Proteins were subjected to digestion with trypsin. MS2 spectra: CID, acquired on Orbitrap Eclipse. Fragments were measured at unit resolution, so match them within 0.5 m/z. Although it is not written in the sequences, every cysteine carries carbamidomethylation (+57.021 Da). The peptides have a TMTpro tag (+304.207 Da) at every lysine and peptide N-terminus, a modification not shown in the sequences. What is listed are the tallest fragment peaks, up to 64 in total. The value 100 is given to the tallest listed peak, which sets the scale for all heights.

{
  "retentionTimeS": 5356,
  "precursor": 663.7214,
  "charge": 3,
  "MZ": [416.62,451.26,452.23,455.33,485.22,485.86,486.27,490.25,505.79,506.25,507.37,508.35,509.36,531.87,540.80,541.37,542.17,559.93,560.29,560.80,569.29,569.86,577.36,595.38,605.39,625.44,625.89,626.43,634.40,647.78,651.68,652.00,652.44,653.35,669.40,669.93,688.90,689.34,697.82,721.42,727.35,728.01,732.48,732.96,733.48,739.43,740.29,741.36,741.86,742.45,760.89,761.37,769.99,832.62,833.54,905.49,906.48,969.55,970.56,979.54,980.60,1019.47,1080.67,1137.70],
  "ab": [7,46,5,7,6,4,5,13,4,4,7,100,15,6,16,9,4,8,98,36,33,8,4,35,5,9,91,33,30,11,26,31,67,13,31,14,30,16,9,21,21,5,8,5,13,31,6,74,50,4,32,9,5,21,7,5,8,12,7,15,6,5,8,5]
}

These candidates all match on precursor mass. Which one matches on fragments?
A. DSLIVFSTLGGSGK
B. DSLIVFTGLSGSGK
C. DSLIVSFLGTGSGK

B (DSLIVFTGLSGSGK).

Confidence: confident, 99%
Ion assignments: 451.26 is y1 +K; 508.35 is y2 +G; 595.38 is y3 +S; 652.44 is y4 +G; 739.43 is y5 +S; 455.33 is y7^2 +GL; 505.79 is y8^2 +T; 507.37 is b2 +DS; 733.48 is b4 +LI; 832.62 is b5 +V; 979.54 is b6 +F; 1080.67 is b7 +T; 540.80 is b7^2; 1137.70 is b8 +G; 569.29 is b8^2; 625.89 is b9^2 +L; 669.40 is b10^2 +S; 697.82 is b11^2 +G; 741.36 is b12^2 +S; 769.99 is b13^2 +G; 577.36 is y3-18; 721.42 is y5-18; 531.87 is b7-18^2; 560.29 is b8-18^2; 688.90 is b11-18^2; 760.89 is b13-18^2; 452.23 is y1 iso1; 509.36 is y2 iso1; 653.35 is y4 iso1; 740.29 is y5 iso1; 833.54 is b5 iso1; 980.60 is b6 iso1